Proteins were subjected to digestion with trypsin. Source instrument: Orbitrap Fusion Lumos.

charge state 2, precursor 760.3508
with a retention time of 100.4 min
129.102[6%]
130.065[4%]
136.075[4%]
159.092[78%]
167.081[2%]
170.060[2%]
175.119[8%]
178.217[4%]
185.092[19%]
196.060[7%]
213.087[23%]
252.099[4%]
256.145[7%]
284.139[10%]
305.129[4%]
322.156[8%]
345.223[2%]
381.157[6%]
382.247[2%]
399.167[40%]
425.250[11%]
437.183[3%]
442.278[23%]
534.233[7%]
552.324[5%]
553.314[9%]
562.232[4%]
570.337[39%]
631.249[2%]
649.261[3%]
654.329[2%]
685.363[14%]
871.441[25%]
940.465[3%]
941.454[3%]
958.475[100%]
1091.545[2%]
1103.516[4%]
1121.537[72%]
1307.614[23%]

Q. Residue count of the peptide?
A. 12 residues.

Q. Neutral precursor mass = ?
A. Multiplying (m/z − 1.00728) by 2 gives a neutral mass of 1518.687 Da.

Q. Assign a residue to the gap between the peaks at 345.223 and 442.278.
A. A gap of 97.055 fits proline (P), residue mass 97.053.

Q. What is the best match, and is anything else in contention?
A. DPWYSWDQPGLR
Probability: 99%
Runners-up: -

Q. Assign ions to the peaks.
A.
ion	m/z
y(1)	175.119
y(3)	345.223
y(4)	442.278
y(5)	570.337
y(6)	685.363
y(7)	871.441
y(8)	958.475
y(9)	1121.537
y(10)	1307.614
b(2)	213.087
b(3)	399.167
b(4)	562.232
b(5)	649.261
y(4)-NH3	425.250
y(5)-NH3	553.314
y(8)-H2O	940.465
y(8)-NH3	941.454
y(9)-H2O	1103.516
b(3)-H2O	381.157
b(5)-H2O	631.249
a(2)	185.092
a(4)	534.233
internal PW-CO	256.145
internal PW	284.139
internal WYS	437.183
imm. Y	136.075
imm. W	159.092

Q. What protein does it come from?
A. NADH dehydrogenase [ubiquinone] 1 beta subcomplex subunit 8, mitochondrial (NDUFB8, O95169), residues 87 to 98.

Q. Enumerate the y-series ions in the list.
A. y1, y3, y4, y5, y6, y7, y8, y9 and y10.